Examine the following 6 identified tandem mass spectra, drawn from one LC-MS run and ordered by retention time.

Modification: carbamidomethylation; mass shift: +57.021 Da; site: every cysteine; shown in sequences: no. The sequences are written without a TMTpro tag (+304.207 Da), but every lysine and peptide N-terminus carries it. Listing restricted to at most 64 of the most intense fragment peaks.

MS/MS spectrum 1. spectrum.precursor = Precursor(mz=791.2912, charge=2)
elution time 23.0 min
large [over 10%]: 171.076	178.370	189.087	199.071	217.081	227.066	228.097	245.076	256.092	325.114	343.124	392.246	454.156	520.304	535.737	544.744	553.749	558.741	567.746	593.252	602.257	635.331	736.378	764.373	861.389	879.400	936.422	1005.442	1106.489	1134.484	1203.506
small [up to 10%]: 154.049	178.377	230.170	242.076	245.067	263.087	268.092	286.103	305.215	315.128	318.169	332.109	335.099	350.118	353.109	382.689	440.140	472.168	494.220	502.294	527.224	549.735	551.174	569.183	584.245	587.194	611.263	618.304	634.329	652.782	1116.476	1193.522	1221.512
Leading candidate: SQDEDGS[Phospho]ESED (high, 99%)
Cleavages seen: 8 of 10 | Observed mass: 1580.568 Da | Order not fixed by the main ion series: S7-E8, E10-D11
Fragment ions:
y2 263.09
y3 350.12
b1 392.25
b2 520.30
b3 635.33
b4 764.37
b5 879.40
b6 936.42
y2-H2O 245.08
y3-H2O 332.11
b2-H2O 502.29
b3-NH3 618.30
b5-H2O 861.39
b7-H3PO4 1005.44
b8-H3PO4 1134.48
b9-H3PO4 1221.51
a4 736.38
int. ES-CO 189.09
int. ES-H2O 199.07
int. ES 217.08
whole tag 305.22

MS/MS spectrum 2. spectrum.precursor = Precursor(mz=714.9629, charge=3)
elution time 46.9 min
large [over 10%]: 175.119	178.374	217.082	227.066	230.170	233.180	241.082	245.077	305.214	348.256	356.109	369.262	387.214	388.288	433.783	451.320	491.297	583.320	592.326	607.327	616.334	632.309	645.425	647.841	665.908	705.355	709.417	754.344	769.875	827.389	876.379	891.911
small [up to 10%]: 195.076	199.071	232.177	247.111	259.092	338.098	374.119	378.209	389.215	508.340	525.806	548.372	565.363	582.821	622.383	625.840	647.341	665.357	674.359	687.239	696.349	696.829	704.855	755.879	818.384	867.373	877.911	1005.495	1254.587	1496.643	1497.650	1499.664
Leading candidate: KEDS[Phospho]DEDEDEED (high, 99%)
Cleavages seen: 7 of 11 | Observed mass: 2141.867 Da | Order not fixed by the main ion series: S4-D5, E8-D9, E10-D12
Fragment ions:
b1^2 369.26
b2^2 433.78
b3^2 491.30
b5^2 632.31
b6^2 696.83
b7^2 754.34
b9^2 876.38
y2-H2O 245.08
y3-H2O 374.12
b4-H3PO4^2 525.81
b5-H3PO4^2 583.32
b6-H3PO4^2 647.84
b7-H3PO4^2 705.36
b8-H3PO4^2 769.88
b9-H3PO4^2 827.39
b9-H2O^2 867.37
b10-H3PO4^2 891.91
int. EE-H2O 241.08
int. EE 259.09
whole tag 305.21

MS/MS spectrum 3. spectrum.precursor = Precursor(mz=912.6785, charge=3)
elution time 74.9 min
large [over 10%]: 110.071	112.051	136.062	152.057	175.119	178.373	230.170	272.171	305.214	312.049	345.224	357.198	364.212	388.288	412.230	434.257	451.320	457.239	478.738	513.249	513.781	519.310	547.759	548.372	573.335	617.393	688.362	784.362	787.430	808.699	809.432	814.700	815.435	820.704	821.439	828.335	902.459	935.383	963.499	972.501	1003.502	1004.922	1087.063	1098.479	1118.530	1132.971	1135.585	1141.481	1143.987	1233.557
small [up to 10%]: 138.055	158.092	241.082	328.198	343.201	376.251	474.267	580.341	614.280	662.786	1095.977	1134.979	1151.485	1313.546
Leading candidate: EHRCS[Phospho]S[Phospho]S[Phospho]DDDTDVDVEGLR (fairly high, 95%)
Cleavages seen: 12 of 18 | Observed mass: 2735.014 Da | Order not fixed by the main ion series: H2-R3, C4-D8, G17-L18
Fragment ions:
y1 175.12
y3 345.22
y4 474.27
y5 573.34
y6 688.36
y7 787.43
y8 902.46
y9 1003.50
y10 1118.53
y11 1233.56
b1 434.26
b3^2 364.21
y1-NH3 158.09
y3-NH3 328.20
y4-NH3 457.24
b5-H3PO4^2 478.74
imm H 110.07
whole tag 305.21

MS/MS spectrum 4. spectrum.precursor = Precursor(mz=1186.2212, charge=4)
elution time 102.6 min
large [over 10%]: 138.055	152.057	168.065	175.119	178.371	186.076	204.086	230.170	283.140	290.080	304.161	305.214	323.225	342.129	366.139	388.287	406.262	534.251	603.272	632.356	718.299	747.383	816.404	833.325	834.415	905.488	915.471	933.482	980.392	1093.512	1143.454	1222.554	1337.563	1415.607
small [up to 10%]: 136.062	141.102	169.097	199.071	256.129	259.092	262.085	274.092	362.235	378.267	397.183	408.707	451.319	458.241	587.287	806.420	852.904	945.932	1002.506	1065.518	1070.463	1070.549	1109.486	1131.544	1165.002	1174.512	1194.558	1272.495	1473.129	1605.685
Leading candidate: TPEDSVCEPANNGVS[Phospho]EEEES[Phospho]EGEKEYFDDS[Phospho]TEER (high, 98%)
Cleavages seen: 10 of 33 | Observed mass: 4740.856 Da | Order not fixed by the main ion series: P2-E3, P9-S30, T31-E32
Fragment ions:
y1 175.12
y2 304.16
y4 534.25
b1 406.26
b3 632.36
b4 747.38
b5 834.42
b6 933.48
b7 1093.51
b8 1222.55
y5-H3PO4 603.27
y6-H3PO4 718.30
y7-H3PO4 833.33
y8-H3PO4 980.39
y9-H3PO4 1143.45
y10-H3PO4 1272.50
y11-H3PO4^2 852.90
y13-H3PO4^2 945.93
b5-H2O 816.40
b6-H2O 915.47
a1 378.27
a5 806.42
a6 905.49
a7 1065.52
a8 1194.56
int. PA-CO 141.10
int. PA 169.10
int. EE 259.09
int. CE-CO 262.09
int. PAN 283.14
int. CE 290.08
int. PED 342.13
int. PANN 397.18
whole tag 305.21

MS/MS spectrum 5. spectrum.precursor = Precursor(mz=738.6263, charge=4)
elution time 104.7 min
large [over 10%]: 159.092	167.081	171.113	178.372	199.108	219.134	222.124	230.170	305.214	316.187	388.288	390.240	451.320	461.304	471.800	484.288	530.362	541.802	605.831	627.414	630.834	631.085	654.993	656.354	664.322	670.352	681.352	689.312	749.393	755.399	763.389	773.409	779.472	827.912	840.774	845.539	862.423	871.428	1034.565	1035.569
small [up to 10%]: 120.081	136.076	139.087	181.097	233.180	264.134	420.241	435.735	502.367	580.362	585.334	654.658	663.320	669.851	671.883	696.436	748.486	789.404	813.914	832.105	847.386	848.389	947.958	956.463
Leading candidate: DKDDQEWES[Phospho]TSPPKPTV (fairly high, 85%); else DKDDQEWESTS[Phospho]PPKPTV (very low, 10%)
The site of the modification is ambiguous.
Cleavages seen: 12 of 16 | Observed mass: 2950.476 Da | Order not fixed by the main ion series: K2-D3, S9-S11, T16-V17
Fragment ions, assuming the first:
y2 219.13
y3 316.19
y4 748.49
y5 845.54
y6^2 471.80
y12^2 871.43
b1 420.24
b3^2 484.29
b4^2 541.80
b5^2 605.83
b6^2 670.35
b7^2 763.39
b8^2 827.91
b9-H3PO4^2 862.42
b11-H3PO4^2 956.46
int. PT-CO 171.11
int. PT-H2O 181.10
int. PT 199.11
int. PK-CO 502.37
int. PK 530.36
int. PPK 627.41
imm W 159.09
whole tag 305.21

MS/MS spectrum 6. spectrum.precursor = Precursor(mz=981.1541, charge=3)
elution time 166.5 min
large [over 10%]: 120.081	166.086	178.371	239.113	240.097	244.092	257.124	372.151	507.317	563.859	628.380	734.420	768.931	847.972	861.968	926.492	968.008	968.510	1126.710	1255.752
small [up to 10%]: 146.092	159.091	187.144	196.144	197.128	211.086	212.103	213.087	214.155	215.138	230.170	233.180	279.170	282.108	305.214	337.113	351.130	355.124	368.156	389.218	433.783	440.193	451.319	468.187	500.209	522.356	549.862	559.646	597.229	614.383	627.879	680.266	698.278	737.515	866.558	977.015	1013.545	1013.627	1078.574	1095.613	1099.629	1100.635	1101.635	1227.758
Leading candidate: KEFLEPDS[Phospho]WETLDQQQLF (high, 99%)
Cleavages seen: 8 of 17 | Observed mass: 2940.440 Da | Order not fixed by the main ion series: P6-D7, S8-Q16
Fragment ions:
y1 166.09
y2 279.17
b1 737.52
b2 866.56
b2^2 433.78
b3 1013.63
b3^2 507.32
b4 1126.71
b4^2 563.86
b5 1255.75
b5^2 628.38
b7^2 734.42
y3-H2O 389.22
b8-H3PO4^2 768.93
b9-H3PO4^2 861.97
b10-H3PO4^2 926.49
b11-H3PO4^2 977.02
a5 1227.76
int. TL-CO 187.14
int. TL-H2O 197.13
int. PD 213.09
int. TL 215.14
int. DQ 244.09
int. QQ 257.12
int. DQQ 372.15
int. DQQQ 500.21
imm F 120.08
imm W 159.09
whole tag 305.21

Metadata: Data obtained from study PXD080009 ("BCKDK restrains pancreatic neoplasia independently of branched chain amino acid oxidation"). In terms of species, the sample is from Mus musculus. Pancreas ground under liquid nitrogen, lysed with SDC, S-trap tryptic digestion, TMTpro 16-plex labelling, Fe-NTA phosphopeptide enrichment, nanoLC Orbitrap Fusion Lumos with FAIMS, DDA hrMS2. Sample conditions: material: pancreas tissue; extract: phosphopeptide enrichment (Fe-NTA). The protein sample was treated with trypsin for digestion. Instrument: Orbitrap Fusion Lumos, HCD.